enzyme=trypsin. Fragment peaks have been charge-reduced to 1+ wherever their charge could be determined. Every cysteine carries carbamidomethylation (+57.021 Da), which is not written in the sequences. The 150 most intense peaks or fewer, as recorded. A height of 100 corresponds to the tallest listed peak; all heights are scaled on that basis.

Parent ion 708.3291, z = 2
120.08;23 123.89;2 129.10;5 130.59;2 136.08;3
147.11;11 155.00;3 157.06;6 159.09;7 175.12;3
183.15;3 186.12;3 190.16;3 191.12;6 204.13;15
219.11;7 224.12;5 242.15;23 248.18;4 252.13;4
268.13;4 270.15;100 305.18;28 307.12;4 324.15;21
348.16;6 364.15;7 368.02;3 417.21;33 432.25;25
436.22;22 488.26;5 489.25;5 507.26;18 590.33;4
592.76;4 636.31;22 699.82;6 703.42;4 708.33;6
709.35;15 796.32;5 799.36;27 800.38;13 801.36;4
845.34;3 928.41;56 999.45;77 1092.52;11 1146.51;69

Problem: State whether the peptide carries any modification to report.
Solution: Yes, it is modified: formylation on the N-terminus.

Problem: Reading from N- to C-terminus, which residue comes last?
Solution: Lysine (K).

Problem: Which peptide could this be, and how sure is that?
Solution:
#1 [Formyl]-QIFAEYEAMTGK: 0.90

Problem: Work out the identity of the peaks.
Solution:
mz,ion
120.08,imm. F
129.10,y1-H2O
136.08,imm. Y
147.11,y1
157.06,b1
186.12,y2-H2O
191.12,internal FA-CO
204.13,y2
219.11,internal FA
242.15,a2
252.13,b2-H2O
270.15,b2
305.18,y3
348.16,internal FAE
364.15,internal AEY
417.21,b3
436.22,y4
488.26,b4
489.25,y5-H2O
507.26,y5
636.31,y6
699.82,precursor-NH3++
708.33,precursor++
799.36,y7
928.41,y8
999.45,y9
1146.51,y10

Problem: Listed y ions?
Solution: y1, y2, y3, y4, y5, y6, y7, y8, y9 and y10.